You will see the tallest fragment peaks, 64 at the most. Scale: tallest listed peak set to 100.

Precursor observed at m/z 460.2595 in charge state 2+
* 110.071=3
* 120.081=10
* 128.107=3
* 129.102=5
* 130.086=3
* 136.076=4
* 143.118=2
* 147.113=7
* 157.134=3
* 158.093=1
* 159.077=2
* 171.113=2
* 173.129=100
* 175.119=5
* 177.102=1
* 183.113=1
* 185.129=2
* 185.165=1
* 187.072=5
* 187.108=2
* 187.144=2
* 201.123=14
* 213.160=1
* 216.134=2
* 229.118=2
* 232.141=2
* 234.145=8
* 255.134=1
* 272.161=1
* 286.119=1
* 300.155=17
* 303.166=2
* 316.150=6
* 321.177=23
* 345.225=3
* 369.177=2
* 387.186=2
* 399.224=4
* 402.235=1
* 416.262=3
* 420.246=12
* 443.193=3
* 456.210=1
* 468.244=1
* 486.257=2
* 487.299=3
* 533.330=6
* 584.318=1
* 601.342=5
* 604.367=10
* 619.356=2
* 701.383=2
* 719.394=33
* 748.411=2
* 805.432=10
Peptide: SLDALVSSK (confidence 99%)
PTMs: none | Elemental formula: C39H70N10O15 | Matched intensity: 79% | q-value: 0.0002 | Residues whose order the peaks leave open: S1-L2
Annotated peaks:
m/z 147.113: y1
m/z 234.145: y2
m/z 321.177: y3
m/z 420.246: y4
m/z 533.330: y5
m/z 604.367: y6
m/z 719.394: y7
m/z 201.123: b2
m/z 316.150: b3
m/z 387.186: b4
m/z 129.102: y1-H2O
m/z 130.086: y1-NH3
m/z 216.134: y2-H2O
m/z 303.166: y3-H2O
m/z 402.235: y4-H2O
m/z 701.383: y7-H2O
m/z 183.113: b2-H2O
m/z 369.177: b4-H2O
m/z 173.129: a2
m/z 157.134: int AL-CO
m/z 159.077: int DA-CO
m/z 185.129: int AL
m/z 185.165: int LV-CO
m/z 187.072: int DA
m/z 187.108: int VS
m/z 213.160: int LV
m/z 229.118: int LD
m/z 300.155: int LDA
m/z 399.224: int DALV

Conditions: Protease: trypsin. Fragmentation mode: HCD.